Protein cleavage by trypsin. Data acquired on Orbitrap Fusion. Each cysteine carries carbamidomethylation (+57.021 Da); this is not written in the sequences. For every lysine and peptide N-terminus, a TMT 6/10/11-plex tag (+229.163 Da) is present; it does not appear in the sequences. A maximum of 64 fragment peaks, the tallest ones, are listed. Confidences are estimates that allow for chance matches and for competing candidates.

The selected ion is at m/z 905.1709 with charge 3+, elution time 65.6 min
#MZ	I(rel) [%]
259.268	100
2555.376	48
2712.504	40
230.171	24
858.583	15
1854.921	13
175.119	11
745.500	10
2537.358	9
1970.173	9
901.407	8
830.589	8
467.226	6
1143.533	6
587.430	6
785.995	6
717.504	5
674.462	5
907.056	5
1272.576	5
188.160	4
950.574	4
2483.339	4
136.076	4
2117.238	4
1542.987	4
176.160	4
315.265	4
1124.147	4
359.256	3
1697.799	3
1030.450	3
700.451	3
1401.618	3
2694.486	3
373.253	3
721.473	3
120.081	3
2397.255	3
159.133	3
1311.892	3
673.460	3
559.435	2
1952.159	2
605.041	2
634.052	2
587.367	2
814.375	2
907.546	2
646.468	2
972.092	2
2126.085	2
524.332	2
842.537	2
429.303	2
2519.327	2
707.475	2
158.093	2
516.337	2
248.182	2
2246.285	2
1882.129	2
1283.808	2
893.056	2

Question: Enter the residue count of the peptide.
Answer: The peptide is 17 residues long.

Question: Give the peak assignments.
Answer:
* 175.12 = y1
* 467.23 = y3
* 814.38 = y6
* 901.41 = y7
* 1030.45 = y8
* 1143.53 = y9
* 1272.58 = y10
* 1401.62 = y11
* 587.43 = b1
* 674.46 = b2
* 745.50 = b3
* 373.25 = b3++
* 858.58 = b4
* 721.47 = b7++
* 786.00 = b8++
* 842.54 = b9++
* 907.06 = b10++
* 950.57 = b11++
* 1124.15 = b14++
* 158.09 = y1-NH3
* 1882.13 = b11-H2O
* 559.44 = a1
* 646.47 = a2
* 717.50 = a3
* 830.59 = a4
* 120.08 = Imm-F
* 136.08 = Imm-Y
* 230.17 = intact tag

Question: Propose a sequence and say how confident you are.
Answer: KSALPKEELESAFEYER, very strong, 99%